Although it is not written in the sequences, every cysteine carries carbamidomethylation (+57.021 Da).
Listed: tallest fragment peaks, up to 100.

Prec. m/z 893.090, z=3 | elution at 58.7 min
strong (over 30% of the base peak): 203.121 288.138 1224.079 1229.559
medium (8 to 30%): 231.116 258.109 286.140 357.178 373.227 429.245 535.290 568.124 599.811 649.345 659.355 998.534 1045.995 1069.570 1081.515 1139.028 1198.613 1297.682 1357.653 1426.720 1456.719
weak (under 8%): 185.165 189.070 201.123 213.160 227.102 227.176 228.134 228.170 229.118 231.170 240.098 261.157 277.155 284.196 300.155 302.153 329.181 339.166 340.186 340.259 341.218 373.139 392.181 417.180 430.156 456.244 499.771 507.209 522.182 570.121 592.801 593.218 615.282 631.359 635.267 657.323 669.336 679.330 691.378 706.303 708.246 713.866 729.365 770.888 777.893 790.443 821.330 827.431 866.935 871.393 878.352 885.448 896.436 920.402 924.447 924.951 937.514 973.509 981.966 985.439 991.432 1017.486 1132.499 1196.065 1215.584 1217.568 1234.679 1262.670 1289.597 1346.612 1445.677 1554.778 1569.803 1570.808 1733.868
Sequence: VMGLDAGADDYIVKPFNSDEFFAR
Estimated confidence: very high, 99%
Modified residues: none | Calculated monoisotopic mass: 2676.2530 Da | Share of listed intensity explained: 56% | Bond coverage: 18 of 23 | Organism: Synechocystis sp. | Neutral mass: 2676.248 Da
Marked peaks:
int IV-CO	185.165
int MG	189.070
int LD-CO	201.123
a2	203.121
int IV	213.160
int VK	228.170
int LD	229.118
b2	231.116
int YI	277.155
int GLD	286.140
b3	288.138
int LDA	300.155
int MGL	302.153
int GLDA	357.178
int DYI	392.181
int MGLD	417.180
int DDYI	507.209
y10++	615.282
y5	669.336
y11++	679.330
y14++	866.935
y7	871.393
y15++	924.447
y15++ isotope	924.951
y16++	981.966
y8	985.439
y17++	1017.486
y18++	1045.995
y19++	1081.515
y9	1132.499
y20++	1139.028
y22++	1224.079
y10	1229.559
y23++	1289.597
y11	1357.653
y12	1456.719
y13	1569.803
y13 isotope	1570.808
Likely interfering peptide: LLLVEDEPDLGMALEK [z=2] - b2 227.176, b3 340.259, y11 1217.568, y12 1346.612, y13 1445.677

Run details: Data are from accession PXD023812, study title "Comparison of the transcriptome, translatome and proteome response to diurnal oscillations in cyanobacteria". The sample comes from Synechocystis sp. PCC 6803 substr. GT-I. Conditions of this sample: strain: PCC 6803 substrain GT-I; material: cells; medium: BG-11; setting: turbidostat photobioreactor, artificial day-night light regime, 7% CO2. The digest was prepared with trypsin. Recorded with HCD fragmentation (instrument: Q Exactive HF).